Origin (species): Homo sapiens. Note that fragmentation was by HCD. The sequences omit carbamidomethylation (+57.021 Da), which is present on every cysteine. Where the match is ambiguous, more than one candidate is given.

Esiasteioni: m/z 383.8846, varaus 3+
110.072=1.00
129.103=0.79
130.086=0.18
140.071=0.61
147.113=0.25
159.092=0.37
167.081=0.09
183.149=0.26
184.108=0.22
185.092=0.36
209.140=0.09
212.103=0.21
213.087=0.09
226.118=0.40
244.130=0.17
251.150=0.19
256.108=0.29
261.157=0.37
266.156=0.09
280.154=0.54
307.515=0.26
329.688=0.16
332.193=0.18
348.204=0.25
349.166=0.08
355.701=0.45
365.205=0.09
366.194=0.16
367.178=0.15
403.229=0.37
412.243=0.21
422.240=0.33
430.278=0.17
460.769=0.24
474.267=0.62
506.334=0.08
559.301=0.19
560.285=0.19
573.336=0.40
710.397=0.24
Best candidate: QTPLHVAAANK [99%]
PTMs: none | Monoisotopic mass: 1148.6302 Da | Source protein: Serine/threonine-protein phosphatase 6 regulatory ankyrin repeat subunit B (ANKRD44, Q8N8A2) | Species: Homo sapiens
Interpreted peaks: 110.072 -> immonium H | 129.103 -> y_1-H2O | 130.086 -> y_1-NH3 | 147.113 -> y_1 | 212.103 -> b_2-H2O | 213.087 -> b_2-NH3 | 244.130 -> y_2-NH3 | 251.150 -> int LH | 261.157 -> y_2 | 280.154 -> b_5-H2O++ | 307.515 -> y_9+++ | 329.688 -> b_6-H2O++ | 332.193 -> y_3 | 348.204 -> int PLH | 355.701 -> y_7++ | 365.205 -> b_7-H2O++ | 403.229 -> y_4 | 412.243 -> y_8++ | 422.240 -> b_4-H2O | 460.769 -> y_9++ | 474.267 -> y_5 | 559.301 -> b_5-H2O | 560.285 -> b_5-NH3 | 573.336 -> y_6 | 710.397 -> y_7